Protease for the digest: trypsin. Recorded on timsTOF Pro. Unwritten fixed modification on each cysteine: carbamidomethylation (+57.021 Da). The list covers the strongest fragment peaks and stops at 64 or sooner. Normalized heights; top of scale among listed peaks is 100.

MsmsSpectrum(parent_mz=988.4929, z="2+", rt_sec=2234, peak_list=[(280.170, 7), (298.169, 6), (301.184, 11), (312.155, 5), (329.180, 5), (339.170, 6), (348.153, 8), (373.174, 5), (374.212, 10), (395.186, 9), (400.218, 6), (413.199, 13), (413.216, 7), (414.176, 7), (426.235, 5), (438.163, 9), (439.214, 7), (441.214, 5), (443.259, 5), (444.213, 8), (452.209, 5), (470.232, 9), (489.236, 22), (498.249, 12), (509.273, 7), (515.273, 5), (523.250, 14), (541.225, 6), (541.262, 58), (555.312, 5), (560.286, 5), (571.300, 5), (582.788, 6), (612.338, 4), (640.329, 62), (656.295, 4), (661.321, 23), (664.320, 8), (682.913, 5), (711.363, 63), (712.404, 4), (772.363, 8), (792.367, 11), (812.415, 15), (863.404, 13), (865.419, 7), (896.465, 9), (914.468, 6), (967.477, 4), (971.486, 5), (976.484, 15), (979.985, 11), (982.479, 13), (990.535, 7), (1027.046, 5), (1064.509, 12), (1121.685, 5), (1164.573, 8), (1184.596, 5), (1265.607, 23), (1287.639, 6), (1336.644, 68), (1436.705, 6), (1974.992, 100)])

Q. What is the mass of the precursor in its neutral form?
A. Neutral mass: 1974.971 Da; formula: (m/z − 1.00728) × 2.

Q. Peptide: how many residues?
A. Residues: 20.

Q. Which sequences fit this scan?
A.
  DPVTGAVATTSIAMTADQAR | secure, 99%

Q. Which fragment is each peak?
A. y3 374.212; y4 489.236; y5 560.286; y6 661.321; y7 792.367; y8 863.404; y9 976.484; y11 1164.573; y11^2 582.788; y12 1265.607; y13 1336.644; b3 312.155; b4 413.199; b5 470.232; b6 541.262; b7 640.329; b8 711.363; b9 812.415; b13 1184.596; b4-H2O 395.186; b5-H2O 452.209; b6-H2O 523.250; b11-H2O 982.479; a7 612.338; parent-NH3^2 979.985; internal-VTGA 329.180; internal-PVTGA 426.235

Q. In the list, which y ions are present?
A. y3, y4, y5, y6, y7, y8, y9, y11, y12 and y13.

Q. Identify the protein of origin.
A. Aldehyde dehydrogenase (CCNA_02485, A0A0H3C9W8), residues 12 to 31.